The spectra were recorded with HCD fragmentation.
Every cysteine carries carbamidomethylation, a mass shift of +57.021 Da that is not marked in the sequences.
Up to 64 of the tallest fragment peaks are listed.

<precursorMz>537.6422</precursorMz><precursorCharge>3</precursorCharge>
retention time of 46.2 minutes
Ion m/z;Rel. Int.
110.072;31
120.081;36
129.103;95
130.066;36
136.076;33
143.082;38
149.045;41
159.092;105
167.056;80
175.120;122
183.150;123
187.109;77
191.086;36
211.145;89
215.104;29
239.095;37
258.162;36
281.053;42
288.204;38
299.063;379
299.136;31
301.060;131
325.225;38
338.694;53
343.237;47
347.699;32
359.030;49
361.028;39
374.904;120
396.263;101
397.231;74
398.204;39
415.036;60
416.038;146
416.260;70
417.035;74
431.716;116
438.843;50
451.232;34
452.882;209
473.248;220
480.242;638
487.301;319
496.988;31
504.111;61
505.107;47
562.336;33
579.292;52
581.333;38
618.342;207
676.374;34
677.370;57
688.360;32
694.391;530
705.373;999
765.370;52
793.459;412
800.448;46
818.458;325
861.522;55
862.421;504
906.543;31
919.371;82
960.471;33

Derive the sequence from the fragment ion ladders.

The neutral mass is 1609.905 Da for the 3+ precursor at m/z 537.6422.

y series, read from the C-terminus, beginning at water plus a proton (19.018):
y1 175.120: +156.102 = R
y2 288.204: +113.084 = L/I
y3 416.260: +128.056 = Q
y4 487.301: +71.041 = A
y5 618.342: +131.041 = M
y6 705.373: +87.031 = S
y7 818.458: +113.085 = L/I
End of the y ladder to MH+: 792.45 = a gap, left open

b series, N-terminal residue first, counted from a proton (1.007):
b? 325.225: +324.218 = a gap, left open
b? 396.263: +71.038 = A
b? 694.391: +298.128 = a gap, left open
b? 793.459: +99.068 = V
b? 906.543: +113.084 = L/I

Result: <gap 324.218>A<gap 298.128>VLSMAQLR, incomplete where a mass is shown. Leu and Ile weigh the same, so both are written L.

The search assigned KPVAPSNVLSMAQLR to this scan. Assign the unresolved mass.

324.218: KPV, 324.216 by calculation
298.128: PSN, 298.128 by calculation
Peptide mass: 1609.897 Da (calculated).

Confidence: firm, 99%
Peaks accounted for: y1 (175.120), y2 (288.204), y3 (416.260), y4 (487.301), y5 (618.342), y6 (705.373), y7 (818.458), b3 (325.225), b4 (396.263), b7 (694.391), b7^2+ (347.699), b8 (793.459), b8^2+ (397.231), b9 (906.543), y7-H2O (800.448), b6-H2O (562.336), b7-H2O (676.374), b7-NH3 (677.370), b7-H2O^2+ (338.694), internal-PSN (299.136), internal-PSNV (398.204)